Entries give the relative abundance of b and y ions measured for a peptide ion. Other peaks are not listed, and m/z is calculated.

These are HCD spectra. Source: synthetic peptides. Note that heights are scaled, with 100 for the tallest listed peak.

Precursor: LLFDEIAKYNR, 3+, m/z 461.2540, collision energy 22
175.119 ... 1% y(1), 227.175 ... 10% b(2),
289.162 ... 1% y(2), 290.664 ... 1% y(4)^2,
326.182 ... 1% y(5)^2, 374.244 ... 1% b(3),
382.724 ... 1% y(6)^2, 447.246 ... 3% y(7)^2,
452.225 ... 1% y(3), 489.271 ... 1% b(4),
504.759 ... 5% y(8)^2, 578.293 ... 100% y(9)^2,
580.320 ... 1% y(4), 618.313 ... 1% b(5),
634.835 ... 24% y(10)^2, 651.357 ... 2% y(5),
764.441 ... 1% y(6), 893.484 ... 1% y(7),
1008.511 ... 1% y(8)

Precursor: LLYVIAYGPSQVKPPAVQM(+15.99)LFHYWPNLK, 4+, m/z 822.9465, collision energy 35
147.113 ... 33% y(1), 227.175 ... 100% b(2),
260.197 ... 19% y(2), 374.240 ... 10% y(3),
390.239 ... 35% b(3), 471.293 ... 82% y(4),
479.251 ... 11% y(7)^2, 489.307 ... 12% b(4),
657.372 ... 21% y(5), 820.435 ... 11% y(6),
880.453 ... 7% y(14)^2, 928.979 ... 13% y(15)^2,
957.494 ... 12% y(7), 1104.562 ... 9% y(8),
1217.647 ... 6% y(9)

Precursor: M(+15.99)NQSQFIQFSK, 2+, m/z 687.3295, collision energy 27
147.113 ... 12% y(1), 234.145 ... 42% y(2),
262.086 ... 52% b(2), 381.213 ... 57% y(3),
390.144 ... 44% b(3), 477.176 ... 12% b(4),
509.272 ... 62% y(4), 556.790 ... 1% y(9)^2,
605.235 ... 7% b(5), 622.356 ... 33% y(5),
752.303 ... 13% b(6), 769.424 ... 49% y(6),
865.387 ... 9% b(7), 897.483 ... 28% y(7),
984.515 ... 100% y(8), 993.446 ... 7% b(8),
1112.573 ... 34% y(9), 1140.514 ... 5% b(9),
1226.616 ... 9% y(10)

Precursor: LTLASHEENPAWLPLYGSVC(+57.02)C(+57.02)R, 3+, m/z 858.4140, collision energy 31
175.119 ... 3% y(1), 215.139 ... 2% b(2),
335.150 ... 2% y(2), 451.186 ... 1% y(7)^2,
495.180 ... 6% y(3), 498.243 ... 5% b(9)^2,
546.770 ... 11% b(10)^2, 556.255 ... 30% y(9)^2,
582.288 ... 12% b(11)^2, 594.249 ... 3% y(4),
612.797 ... 5% y(10)^2, 623.351 ... 2% b(6),
675.328 ... 15% b(12)^2, 681.281 ... 8% y(5),
731.870 ... 5% b(13)^2, 738.302 ... 34% y(6),
752.394 ... 4% b(7), 780.396 ... 1% b(14)^2,
881.436 ... 5% b(8), 901.365 ... 33% y(7),
995.479 ... 31% b(9), 1014.450 ... 11% y(8),
1092.532 ... 2% b(10), 1111.502 ... 100% y(9),
1163.569 ... 42% b(11), 1224.586 ... 9% y(10),
1349.648 ... 10% b(12), 1410.666 ... 5% y(11),
1462.733 ... 10% b(13)

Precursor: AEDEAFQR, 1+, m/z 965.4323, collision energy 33
175.119 ... 43% y(1), 303.178 ... 8% y(2),
316.114 ... 28% b(3), 445.157 ... 13% b(4),
516.194 ... 19% b(5), 521.283 ... 41% y(4),
650.326 ... 100% y(5), 663.262 ... 11% b(6),
765.353 ... 36% y(6)

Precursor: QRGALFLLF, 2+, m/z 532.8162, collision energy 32
166.086 ... 41% y(1), 279.170 ... 21% y(2),
393.735 ... 6% b(7)^2, 526.310 ... 9% b(5),
673.378 ... 60% b(6), 786.462 ... 100% b(7),
899.546 ... 16% b(8)

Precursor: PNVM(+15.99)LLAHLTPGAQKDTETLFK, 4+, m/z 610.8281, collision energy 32
147.113 ... 59% y(1), 212.103 ... 82% b(2),
294.181 ... 44% y(2), 311.171 ... 25% b(3),
407.265 ... 8% y(3), 446.739 ... 67% b(8)^2,
458.207 ... 17% b(4), 491.266 ... 29% y(8)^2,
503.281 ... 21% b(9)^2, 508.313 ... 17% y(4),
553.805 ... 34% b(10)^2, 562.633 ... 20% y(15)^3,
571.291 ... 26% b(5), 590.814 ... 22% y(10)^2,
630.842 ... 26% b(12)^2, 666.361 ... 18% b(13)^2,
667.851 ... 100% y(12)^2, 684.375 ... 18% b(6),
710.714 ... 16% y(19)^3, 718.375 ... 44% y(13)^2,
730.390 ... 24% b(14)^2, 738.403 ... 40% y(6),
743.736 ... 25% y(20)^3, 755.412 ... 24% b(7),
774.917 ... 21% y(14)^2, 843.446 ... 29% y(15)^2,
853.430 ... 58% y(7), 878.965 ... 18% y(16)^2,
981.525 ... 37% y(8), 1106.603 ... 14% b(10),
1334.695 ... 14% y(12)

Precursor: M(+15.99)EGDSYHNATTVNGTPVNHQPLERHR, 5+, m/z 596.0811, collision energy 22
175.119 ... 3% y(1), 277.085 ... 7% b(2),
418.648 ... 3% b(7)^2, 449.134 ... 1% b(4),
461.585 ... 42% y(11)^3, 475.669 ... 3% b(8)^2,
495.267 ... 3% y(12)^3, 511.188 ... 4% b(9)^2,
514.275 ... 3% y(13)^3, 536.792 ... 3% y(8)^2,
552.289 ... 11% y(14)^3, 561.711 ... 2% b(10)^2,
585.312 ... 4% y(15)^3, 593.813 ... 10% y(9)^2,
612.235 ... 8% b(11)^2, 618.994 ... 5% y(16)^3,
643.347 ... 5% y(10)^2, 652.677 ... 3% y(17)^3,
661.770 ... 3% b(12)^2, 691.874 ... 100% y(11)^2,
714.370 ... 3% y(19)^3, 718.791 ... 3% b(13)^2,
747.302 ... 11% b(14)^2, 770.908 ... 5% y(13)^2,
797.826 ... 3% b(15)^2, 827.930 ... 9% y(14)^2

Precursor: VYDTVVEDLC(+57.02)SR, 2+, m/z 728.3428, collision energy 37
175.119 ... 12% y(1), 262.151 ... 7% y(2),
263.139 ... 24% b(2), 378.166 ... 15% b(3),
422.182 ... 9% y(3), 479.214 ... 12% b(4),
535.266 ... 62% y(4), 578.282 ... 2% b(5),
650.293 ... 29% y(5), 779.335 ... 43% y(6),
878.404 ... 100% y(7), 977.472 ... 29% y(8),
1034.504 ... 2% b(9), 1078.520 ... 29% y(9),
1193.547 ... 44% y(10), 1194.535 ... 8% b(10),
1356.610 ... 6% y(11)

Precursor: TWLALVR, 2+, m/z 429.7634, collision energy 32
175.119 ... 27% y(1), 274.187 ... 3% y(2),
288.134 ... 29% b(2), 387.271 ... 6% y(3),
458.309 ... 41% y(4), 571.393 ... 100% y(5),
757.472 ... 4% y(6)

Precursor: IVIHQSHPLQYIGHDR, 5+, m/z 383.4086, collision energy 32
175.119 ... 47% y(1), 213.160 ... 9% b(2),
214.106 ... 14% y(3)^2, 242.617 ... 10% y(4)^2,
272.489 ... 1% b(7)^3, 290.146 ... 20% y(2),
299.159 ... 4% y(5)^2, 366.861 ... 7% y(9)^3,
380.690 ... 2% y(6)^2, 427.205 ... 19% y(3),
444.720 ... 2% y(7)^2, 456.756 ... 6% b(8)^2,
484.226 ... 100% y(4), 501.262 ... 3% y(8)^2,
529.931 ... 2% y(13)^3, 549.788 ... 8% y(9)^2,
580.306 ... 3% b(15)^3, 597.310 ... 32% y(5),
618.318 ... 2% y(10)^2, 760.374 ... 31% y(6),
888.432 ... 18% y(7), 912.505 ... 1% b(8),
1001.516 ... 6% y(8), 1098.569 ... 7% y(9)

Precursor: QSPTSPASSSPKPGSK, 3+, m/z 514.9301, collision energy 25
216.098 ... 23% b(2), 307.187 ... 1% y(6)^2,
350.703 ... 1% y(7)^2, 388.219 ... 4% y(4),
394.219 ... 2% y(8)^2, 437.735 ... 6% y(9)^2,
473.254 ... 2% y(10)^2, 521.780 ... 65% y(11)^2,
565.296 ... 28% y(12)^2, 613.367 ... 6% y(6),
615.820 ... 19% y(13)^2, 664.346 ... 100% y(14)^2,
698.839 ... 2% b(15)^2, 700.399 ... 3% y(7),
707.862 ... 9% y(15)^2, 874.463 ... 3% y(9),
1042.553 ... 2% y(11)

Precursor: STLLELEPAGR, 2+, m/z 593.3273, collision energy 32
175.119 ... 4% y(1), 189.087 ... 13% b(2),
232.140 ... 2% y(2), 302.171 ... 22% b(3),
303.178 ... 3% y(3), 400.230 ... 75% y(4),
415.255 ... 8% b(4), 442.745 ... 1% y(8)^2,
499.287 ... 2% y(9)^2, 529.273 ... 37% y(5),
544.298 ... 5% b(5), 642.357 ... 72% y(6),
657.382 ... 1% b(6), 771.400 ... 100% y(7),
884.484 ... 63% y(8), 997.568 ... 14% y(9)

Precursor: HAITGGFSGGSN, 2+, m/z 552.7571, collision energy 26
133.061 ... 100% y(1), 209.103 ... 16% b(2),
220.093 ... 46% y(2), 277.114 ... 18% y(3),
322.187 ... 16% b(3), 334.136 ... 17% y(4),
386.193 ... 12% b(8)^2, 414.704 ... 9% b(9)^2,
421.168 ... 26% y(5), 423.235 ... 10% b(4),
443.214 ... 25% b(10)^2, 480.257 ... 5% b(5),
486.730 ... 10% b(11)^2, 537.278 ... 17% b(6),
568.236 ... 4% y(6), 684.346 ... 61% b(7),
771.378 ... 54% b(8), 783.327 ... 6% y(9),
828.400 ... 35% b(9), 885.421 ... 57% b(10),
972.453 ... 66% b(11)